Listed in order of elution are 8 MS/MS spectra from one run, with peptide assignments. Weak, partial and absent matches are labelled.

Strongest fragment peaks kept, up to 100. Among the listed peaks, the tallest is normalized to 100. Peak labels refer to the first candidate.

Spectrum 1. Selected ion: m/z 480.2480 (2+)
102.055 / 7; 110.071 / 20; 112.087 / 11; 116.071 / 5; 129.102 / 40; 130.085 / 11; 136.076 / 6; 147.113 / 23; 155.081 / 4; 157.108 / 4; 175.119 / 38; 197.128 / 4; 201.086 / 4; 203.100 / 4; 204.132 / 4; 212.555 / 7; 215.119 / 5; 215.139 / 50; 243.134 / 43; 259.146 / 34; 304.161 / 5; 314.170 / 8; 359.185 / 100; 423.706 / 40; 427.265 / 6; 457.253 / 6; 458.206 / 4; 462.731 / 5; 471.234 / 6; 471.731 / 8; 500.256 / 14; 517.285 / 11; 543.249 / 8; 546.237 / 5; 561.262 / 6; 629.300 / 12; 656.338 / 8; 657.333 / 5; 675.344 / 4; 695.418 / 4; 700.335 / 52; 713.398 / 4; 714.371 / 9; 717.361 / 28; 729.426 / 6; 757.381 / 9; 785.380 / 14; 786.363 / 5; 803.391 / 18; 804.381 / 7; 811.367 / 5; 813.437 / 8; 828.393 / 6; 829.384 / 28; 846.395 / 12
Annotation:
175.119 → y1
304.161 → y2
517.285 → y4
259.146 → y4++
717.361 → y6
359.185 → y6++
846.395 → y7
423.706 → y7++
243.134 → b2
314.170 → b3
656.338 → b6
785.380 → b7
157.108 → y1-H2O
500.256 → y4-NH3
629.300 → y5-NH3
700.335 → y6-NH3
828.393 → y7-H2O
829.384 → y7-NH3
215.139 → a2
757.381 → a7
471.731 → p-NH3++
201.086 → int EA
102.055 → Imm-E
112.087 → Imm-R-NH3
Assignment: IEAEGRER (85%)

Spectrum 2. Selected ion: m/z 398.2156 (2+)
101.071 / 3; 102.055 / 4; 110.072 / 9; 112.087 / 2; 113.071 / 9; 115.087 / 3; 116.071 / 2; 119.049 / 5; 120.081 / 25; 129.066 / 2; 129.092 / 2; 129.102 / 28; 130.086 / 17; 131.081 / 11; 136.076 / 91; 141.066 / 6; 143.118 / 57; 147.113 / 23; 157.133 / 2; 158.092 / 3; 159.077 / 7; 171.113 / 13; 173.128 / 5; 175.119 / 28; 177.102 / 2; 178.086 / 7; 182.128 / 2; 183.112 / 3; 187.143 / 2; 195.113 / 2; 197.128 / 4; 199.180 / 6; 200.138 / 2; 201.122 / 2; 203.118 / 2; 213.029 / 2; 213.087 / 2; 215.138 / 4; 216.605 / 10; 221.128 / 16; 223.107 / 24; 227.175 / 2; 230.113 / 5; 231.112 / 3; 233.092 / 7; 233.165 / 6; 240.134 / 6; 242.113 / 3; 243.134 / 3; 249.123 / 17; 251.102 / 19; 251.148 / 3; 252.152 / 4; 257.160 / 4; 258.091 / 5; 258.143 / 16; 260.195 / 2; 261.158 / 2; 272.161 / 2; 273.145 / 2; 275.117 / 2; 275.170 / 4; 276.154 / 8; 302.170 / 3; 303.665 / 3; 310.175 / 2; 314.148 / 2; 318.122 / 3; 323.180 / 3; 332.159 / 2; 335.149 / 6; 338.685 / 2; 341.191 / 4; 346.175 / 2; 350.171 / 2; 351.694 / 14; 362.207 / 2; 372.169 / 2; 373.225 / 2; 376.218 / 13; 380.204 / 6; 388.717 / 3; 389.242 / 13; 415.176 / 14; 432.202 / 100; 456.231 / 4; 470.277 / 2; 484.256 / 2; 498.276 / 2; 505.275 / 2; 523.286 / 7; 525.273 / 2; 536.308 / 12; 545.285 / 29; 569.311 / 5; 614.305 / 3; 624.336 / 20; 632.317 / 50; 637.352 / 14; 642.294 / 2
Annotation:
147.113 → y1
276.154 → y2
389.242 → y3
536.308 → y4
637.352 → y5
159.077 → b2
129.102 → y1-H2O
130.086 → y1-NH3
258.143 → y2-H2O
310.175 → y5-H2O++
141.066 → b2-H2O
242.113 → b3-H2O
131.081 → a2
102.055 → Imm-E
120.081 → Imm-F
Assignment: GTTFLEK (85%)

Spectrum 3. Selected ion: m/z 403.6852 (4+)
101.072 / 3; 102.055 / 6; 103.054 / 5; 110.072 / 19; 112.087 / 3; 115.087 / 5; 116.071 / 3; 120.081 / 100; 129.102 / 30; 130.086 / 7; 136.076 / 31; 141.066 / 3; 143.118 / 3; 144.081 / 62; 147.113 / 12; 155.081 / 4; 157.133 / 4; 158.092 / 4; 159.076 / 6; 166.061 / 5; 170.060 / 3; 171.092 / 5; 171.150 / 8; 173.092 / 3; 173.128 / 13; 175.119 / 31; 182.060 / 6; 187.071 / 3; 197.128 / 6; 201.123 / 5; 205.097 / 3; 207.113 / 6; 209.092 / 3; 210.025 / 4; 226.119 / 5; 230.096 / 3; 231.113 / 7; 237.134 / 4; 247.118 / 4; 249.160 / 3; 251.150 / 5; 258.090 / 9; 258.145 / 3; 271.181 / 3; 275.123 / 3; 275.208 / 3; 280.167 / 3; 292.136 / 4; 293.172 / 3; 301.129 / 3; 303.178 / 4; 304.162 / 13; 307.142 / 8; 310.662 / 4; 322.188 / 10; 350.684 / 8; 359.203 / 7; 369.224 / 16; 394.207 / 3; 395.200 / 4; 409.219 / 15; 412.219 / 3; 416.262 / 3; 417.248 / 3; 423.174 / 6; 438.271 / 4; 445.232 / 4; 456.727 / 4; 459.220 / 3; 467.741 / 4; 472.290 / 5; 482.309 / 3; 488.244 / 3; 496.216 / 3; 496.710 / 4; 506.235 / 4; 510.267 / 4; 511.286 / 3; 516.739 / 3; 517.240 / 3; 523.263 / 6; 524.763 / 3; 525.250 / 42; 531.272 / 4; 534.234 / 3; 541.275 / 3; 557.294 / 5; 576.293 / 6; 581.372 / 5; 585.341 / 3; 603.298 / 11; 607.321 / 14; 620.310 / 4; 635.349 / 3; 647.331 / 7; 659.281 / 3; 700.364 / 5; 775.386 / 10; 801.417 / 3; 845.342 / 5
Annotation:
175.119 → y1
322.188 → y2
409.219 → y3
523.263 → y4
620.310 → y5
310.662 → y5++
205.097 → b2
496.710 → b8++
158.092 → y1-NH3
506.235 → y4-NH3
496.216 → int HKDD
102.055 → Imm-E
110.072 → Imm-H
112.087 → Imm-R-NH3
120.081 → Imm-F
136.076 → Imm-Y
Assignment: FGEYHKDDPNSFR (90%)
Likely interfering peptide: KEPGVPGELER, charge 3, m/z 404.22; its peaks: b2 258.145, y2 304.162, b4 412.219, y3 417.248, b5 511.286, y6 700.364

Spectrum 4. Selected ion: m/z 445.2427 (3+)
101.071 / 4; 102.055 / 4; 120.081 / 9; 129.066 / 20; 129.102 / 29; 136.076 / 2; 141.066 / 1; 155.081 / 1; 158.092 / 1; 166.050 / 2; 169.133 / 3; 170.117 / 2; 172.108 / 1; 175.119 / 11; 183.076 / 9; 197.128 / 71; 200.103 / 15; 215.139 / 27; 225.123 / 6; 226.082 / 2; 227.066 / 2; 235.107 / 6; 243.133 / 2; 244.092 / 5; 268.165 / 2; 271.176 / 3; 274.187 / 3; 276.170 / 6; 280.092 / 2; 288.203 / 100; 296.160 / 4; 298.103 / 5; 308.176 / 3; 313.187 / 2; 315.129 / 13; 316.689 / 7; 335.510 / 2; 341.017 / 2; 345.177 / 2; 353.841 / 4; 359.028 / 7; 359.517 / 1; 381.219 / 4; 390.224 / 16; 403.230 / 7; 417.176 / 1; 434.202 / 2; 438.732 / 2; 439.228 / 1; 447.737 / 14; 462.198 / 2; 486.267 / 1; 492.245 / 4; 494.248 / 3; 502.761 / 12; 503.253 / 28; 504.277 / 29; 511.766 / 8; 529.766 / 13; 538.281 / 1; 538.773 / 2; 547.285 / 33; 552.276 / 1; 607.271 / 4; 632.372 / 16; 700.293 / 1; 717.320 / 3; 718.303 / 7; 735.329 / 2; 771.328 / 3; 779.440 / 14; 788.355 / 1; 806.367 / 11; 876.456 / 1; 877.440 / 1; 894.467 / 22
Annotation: none
Assignment: unassigned
Part of the spectrum fits: EIAQDFKTDLR, charge 3, m/z 445.90; its peaks: y1 175.119, b2 243.133, y2 288.203, y3 403.230, y4 504.277, y5 632.372, y6 779.440, y7 894.467

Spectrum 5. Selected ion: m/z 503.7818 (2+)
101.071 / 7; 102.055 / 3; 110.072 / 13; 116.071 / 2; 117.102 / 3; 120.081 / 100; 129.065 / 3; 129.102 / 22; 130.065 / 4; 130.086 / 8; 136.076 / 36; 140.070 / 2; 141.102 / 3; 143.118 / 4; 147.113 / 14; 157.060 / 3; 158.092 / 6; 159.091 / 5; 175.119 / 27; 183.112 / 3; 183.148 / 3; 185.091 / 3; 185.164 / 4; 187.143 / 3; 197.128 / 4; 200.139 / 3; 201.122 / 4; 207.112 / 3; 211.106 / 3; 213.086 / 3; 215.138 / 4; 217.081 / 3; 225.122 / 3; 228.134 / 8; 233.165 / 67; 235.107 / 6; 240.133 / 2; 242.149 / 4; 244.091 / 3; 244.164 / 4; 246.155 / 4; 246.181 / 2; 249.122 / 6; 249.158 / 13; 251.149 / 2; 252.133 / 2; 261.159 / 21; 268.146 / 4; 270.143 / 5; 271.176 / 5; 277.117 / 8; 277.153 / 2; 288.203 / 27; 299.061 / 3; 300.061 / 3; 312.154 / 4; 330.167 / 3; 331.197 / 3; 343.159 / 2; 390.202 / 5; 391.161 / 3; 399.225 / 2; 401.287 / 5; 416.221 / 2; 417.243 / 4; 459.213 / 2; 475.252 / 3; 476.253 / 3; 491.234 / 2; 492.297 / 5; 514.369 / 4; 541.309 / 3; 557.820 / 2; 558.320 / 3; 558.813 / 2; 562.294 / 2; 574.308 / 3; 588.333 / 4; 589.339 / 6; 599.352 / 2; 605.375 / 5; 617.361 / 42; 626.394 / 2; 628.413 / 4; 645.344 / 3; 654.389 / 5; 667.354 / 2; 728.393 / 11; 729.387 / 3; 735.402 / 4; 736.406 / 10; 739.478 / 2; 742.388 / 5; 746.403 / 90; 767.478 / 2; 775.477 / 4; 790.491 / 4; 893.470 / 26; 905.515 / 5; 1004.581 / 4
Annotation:
175.119 → y1
288.203 → y2
417.243 → y3
617.361 → y5
746.403 → y6
893.470 → y7
261.159 → b2
390.202 → b3
158.092 → y1-NH3
271.176 → y2-NH3
599.352 → y5-H2O
728.393 → y6-H2O
233.165 → a2
183.112 → int LS-H2O
201.122 → int LS
217.081 → int SE
249.122 → int FE-CO
277.117 → int FE
312.154 → int ELS-H2O
330.167 → int ELS
102.055 → Imm-E
120.081 → Imm-F
Assignment: LFELSELR (85%)

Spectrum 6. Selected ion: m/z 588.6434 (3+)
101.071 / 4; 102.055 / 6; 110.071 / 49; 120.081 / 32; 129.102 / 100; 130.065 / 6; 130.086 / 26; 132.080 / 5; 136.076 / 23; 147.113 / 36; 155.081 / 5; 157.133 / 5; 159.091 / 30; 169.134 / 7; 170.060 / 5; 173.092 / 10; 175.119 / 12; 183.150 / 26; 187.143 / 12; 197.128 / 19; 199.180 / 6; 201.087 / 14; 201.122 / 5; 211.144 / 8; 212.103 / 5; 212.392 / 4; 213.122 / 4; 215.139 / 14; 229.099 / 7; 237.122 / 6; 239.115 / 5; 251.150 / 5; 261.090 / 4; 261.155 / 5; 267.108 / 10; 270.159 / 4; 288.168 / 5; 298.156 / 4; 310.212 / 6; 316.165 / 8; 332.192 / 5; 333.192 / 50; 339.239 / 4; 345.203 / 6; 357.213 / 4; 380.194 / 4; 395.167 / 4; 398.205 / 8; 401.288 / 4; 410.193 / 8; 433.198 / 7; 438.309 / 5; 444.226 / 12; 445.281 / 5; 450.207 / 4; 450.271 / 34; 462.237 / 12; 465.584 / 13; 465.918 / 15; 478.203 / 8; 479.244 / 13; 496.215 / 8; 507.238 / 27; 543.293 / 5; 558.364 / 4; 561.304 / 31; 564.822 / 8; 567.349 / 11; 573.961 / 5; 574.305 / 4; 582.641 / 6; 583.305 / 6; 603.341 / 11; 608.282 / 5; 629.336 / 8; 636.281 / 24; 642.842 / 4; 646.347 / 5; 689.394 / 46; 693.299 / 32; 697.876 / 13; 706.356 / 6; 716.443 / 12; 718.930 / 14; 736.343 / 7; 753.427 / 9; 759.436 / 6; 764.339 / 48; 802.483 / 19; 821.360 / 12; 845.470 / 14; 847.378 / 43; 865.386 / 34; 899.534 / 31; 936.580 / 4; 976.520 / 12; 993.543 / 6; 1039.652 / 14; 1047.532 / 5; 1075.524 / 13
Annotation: none
Assignment: unidentified

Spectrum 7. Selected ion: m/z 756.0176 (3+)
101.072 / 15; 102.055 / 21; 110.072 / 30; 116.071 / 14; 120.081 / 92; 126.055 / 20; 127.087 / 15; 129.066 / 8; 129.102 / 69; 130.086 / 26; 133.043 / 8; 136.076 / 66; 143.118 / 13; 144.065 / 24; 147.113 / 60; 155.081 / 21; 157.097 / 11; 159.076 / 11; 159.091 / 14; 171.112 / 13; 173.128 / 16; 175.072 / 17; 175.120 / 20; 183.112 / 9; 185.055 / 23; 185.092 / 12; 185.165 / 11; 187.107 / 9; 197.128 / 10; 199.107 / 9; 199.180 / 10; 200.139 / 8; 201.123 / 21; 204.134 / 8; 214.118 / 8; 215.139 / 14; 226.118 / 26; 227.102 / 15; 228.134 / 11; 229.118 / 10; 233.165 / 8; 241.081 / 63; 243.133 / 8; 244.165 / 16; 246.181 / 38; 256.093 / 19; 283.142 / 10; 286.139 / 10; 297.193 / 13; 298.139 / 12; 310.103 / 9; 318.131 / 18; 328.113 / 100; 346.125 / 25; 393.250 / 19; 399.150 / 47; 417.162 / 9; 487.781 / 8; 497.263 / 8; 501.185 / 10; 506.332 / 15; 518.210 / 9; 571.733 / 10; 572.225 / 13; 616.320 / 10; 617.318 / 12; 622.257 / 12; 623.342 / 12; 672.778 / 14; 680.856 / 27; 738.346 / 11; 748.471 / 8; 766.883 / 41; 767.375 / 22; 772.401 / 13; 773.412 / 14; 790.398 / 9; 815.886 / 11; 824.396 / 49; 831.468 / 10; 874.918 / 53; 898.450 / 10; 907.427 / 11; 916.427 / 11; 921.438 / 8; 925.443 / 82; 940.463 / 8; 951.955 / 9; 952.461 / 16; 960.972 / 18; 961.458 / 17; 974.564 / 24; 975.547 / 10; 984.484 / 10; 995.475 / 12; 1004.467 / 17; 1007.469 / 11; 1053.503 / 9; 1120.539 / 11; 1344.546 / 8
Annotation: none
Assignment: no peptide assigned

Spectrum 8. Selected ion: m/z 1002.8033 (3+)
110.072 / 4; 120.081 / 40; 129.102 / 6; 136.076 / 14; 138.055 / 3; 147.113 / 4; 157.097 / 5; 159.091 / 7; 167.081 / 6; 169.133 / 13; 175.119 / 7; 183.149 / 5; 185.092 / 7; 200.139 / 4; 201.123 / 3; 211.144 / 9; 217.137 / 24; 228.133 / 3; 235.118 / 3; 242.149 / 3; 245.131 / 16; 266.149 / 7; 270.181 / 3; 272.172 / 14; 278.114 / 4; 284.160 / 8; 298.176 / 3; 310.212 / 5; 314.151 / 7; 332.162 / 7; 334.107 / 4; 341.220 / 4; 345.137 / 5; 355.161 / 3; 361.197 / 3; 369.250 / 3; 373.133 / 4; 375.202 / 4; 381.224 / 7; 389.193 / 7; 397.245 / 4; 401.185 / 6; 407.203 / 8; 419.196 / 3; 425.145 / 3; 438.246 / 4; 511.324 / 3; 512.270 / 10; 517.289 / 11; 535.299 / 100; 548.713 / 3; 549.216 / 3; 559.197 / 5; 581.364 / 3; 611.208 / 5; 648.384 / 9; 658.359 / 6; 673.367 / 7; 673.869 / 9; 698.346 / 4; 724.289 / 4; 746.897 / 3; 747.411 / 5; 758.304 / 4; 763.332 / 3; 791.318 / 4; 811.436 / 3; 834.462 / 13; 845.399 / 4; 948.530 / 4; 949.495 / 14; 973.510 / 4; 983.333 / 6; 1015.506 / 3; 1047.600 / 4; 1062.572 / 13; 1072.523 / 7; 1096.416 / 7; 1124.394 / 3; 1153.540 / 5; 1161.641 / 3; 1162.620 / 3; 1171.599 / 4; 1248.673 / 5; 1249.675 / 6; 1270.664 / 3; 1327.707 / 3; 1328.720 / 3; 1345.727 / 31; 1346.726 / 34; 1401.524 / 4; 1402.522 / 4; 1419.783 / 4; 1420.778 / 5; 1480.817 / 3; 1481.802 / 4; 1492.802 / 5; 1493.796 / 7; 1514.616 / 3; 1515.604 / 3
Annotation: none
Assignment: none found

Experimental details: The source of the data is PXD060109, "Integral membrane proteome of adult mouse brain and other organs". The sample was sourced from Mus musculus. Conditions of this sample: genotype: wild type; material: lung; extract: integral membrane fraction (carbonate-extracted); time: adult. The peptides result from digestion with trypsin.